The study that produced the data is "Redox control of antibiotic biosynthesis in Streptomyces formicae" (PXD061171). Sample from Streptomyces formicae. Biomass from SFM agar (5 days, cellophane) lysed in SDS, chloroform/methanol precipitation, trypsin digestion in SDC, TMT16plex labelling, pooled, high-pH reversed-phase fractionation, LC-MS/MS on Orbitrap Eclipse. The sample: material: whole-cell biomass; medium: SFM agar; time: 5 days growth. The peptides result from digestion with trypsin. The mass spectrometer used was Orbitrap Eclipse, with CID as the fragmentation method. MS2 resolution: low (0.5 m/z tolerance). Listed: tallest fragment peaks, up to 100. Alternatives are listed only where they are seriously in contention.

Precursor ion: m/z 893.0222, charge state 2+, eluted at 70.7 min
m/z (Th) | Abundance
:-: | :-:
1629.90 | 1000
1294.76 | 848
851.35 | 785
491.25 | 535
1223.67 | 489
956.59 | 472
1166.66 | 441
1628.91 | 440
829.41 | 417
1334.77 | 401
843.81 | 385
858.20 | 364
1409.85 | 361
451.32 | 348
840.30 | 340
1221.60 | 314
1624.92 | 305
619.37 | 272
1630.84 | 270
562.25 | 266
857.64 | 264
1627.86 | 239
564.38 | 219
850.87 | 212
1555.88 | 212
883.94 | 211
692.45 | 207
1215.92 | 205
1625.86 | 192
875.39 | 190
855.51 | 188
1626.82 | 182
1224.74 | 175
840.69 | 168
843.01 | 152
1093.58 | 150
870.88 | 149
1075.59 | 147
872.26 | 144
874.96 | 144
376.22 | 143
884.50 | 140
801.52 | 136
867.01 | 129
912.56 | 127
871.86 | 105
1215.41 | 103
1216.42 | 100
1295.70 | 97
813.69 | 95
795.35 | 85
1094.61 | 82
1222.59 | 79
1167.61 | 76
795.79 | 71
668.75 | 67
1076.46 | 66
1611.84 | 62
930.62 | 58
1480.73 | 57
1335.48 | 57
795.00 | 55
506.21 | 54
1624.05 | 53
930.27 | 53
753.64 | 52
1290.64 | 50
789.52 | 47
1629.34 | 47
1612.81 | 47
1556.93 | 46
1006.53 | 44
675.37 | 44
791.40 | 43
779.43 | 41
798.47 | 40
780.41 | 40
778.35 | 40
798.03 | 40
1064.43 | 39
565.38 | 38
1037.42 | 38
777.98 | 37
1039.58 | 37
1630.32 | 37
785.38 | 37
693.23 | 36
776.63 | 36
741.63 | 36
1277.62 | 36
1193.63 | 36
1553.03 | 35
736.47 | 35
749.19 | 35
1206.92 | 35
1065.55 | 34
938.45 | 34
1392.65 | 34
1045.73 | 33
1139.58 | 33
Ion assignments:
b1	376.22
y1	451.32
b2	491.25
b3	562.25
y2	564.38
y2 M+1	565.38
b4	619.37
y3-NH3	675.37
y3	692.45
b6	829.41
y4	855.51
prec-H2O++	883.94
b7-H2O	912.56
b7	930.62
y5-H2O	938.45
y5	956.59
b8-H2O	1075.59
b8-H2O M+1	1076.46
b8	1093.58
b8 M+1	1094.61
y7	1166.66
y7 M+1	1167.61
a9	1193.63
b9	1221.60
b9 M+1	1222.59
y8	1223.67
y8 M+1	1224.74
y9-NH3	1277.62
y9	1294.76
y9 M+1	1295.70
b10	1334.77
y10-NH3	1392.65
y10	1409.85
Call: [+304.2071]-ADAGPITYQLK[+304.2071]
Reliability: 99%
Calculated mass: 1784.0329 Da | Bond coverage: 9 of 10 | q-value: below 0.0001 | From protein: Uncharacterized protein (KY5_6404c, A0A291QIL1) | Organism: Streptomyces formicae